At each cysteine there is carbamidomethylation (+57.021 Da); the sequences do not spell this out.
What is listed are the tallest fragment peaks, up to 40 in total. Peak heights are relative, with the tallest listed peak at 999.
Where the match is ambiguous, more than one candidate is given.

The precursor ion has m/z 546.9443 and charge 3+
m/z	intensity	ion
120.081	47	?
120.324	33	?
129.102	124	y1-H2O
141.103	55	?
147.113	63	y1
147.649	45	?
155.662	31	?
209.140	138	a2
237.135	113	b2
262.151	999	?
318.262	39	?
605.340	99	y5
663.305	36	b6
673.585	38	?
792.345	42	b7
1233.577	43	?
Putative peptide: HVAPEEELEKMAQK (prob. 0.90)
Chemical formula: C70H115N19O24S; Calculated mass: 1637.8083 Da; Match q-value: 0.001; Source protein: Putative histidine triad protein (NVIE_004710, A0A060HN65); Protein's organism: Nitrososphaera viennensis; Neutral mass: 1637.811 Da

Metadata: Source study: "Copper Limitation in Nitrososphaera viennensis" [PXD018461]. Sample source (organism): Nitrososphaera viennensis EN76. Experimental condition: strain: EN76; material: cells; treatment: copper limitation (TETA chelator); time: 13 days; extract: TRIzol protein extract. Peptides were produced with trypsin as the protease. Analysis was carried out on Q Exactive Plus. Fragment m/z values are singly charged equivalents where a charge could be assigned, and as recorded otherwise.